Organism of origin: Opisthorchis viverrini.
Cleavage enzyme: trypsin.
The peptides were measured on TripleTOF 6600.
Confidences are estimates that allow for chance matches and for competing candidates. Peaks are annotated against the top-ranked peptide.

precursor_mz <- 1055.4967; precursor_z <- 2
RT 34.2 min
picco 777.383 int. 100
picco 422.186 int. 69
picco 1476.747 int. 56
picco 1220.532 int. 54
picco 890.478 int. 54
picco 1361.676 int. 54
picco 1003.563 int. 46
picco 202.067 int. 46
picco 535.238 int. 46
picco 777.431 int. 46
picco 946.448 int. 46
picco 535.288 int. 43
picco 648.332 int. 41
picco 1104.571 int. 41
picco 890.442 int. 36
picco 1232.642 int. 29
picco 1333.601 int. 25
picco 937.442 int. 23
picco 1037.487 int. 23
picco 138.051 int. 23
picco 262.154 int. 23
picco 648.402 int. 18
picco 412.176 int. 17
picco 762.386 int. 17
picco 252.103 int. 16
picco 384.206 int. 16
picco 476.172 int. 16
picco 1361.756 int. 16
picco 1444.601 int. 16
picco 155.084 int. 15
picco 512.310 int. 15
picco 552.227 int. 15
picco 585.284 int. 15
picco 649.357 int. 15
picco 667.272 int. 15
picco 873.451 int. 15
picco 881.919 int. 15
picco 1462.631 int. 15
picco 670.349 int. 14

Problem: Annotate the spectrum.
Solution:
  262.154 y(2)+
  422.186 y(3)+
  648.332 y(5)+
  777.383 y(6)+
  890.478 y(7)+
  1003.563 y(8)+
  1104.571 y(9)+
  1232.642 y(10)+
  1361.676 y(11)+
  1476.747 y(12)+
  881.919 y(16)++
  946.448 y(17)++
  476.172 b(5)+
  1220.532 b(12)+
  1333.601 b(13)+
  1462.631 b(14)+
  873.451 y(7)-NH3+
  937.442 y(17)-H2O++
  155.084 b(2)-CH4SO+
  412.176 b(5)-CH4SO+
  1444.601 b(14)-H2O+

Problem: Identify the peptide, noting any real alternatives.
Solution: AM(ox)EGAGTDEQTLIEILC(cam)SR
Estimated probability: 99%
Other possibilities: none close

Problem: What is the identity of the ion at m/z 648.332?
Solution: Peak m/z 648.332 -> y(5)+: the last 5 residues (ILCSR), charge 1+.

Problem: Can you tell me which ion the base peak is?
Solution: Assignment for m/z 777.383: y(6)+, i.e. the last 6 residues (EILCSR), charge 1+.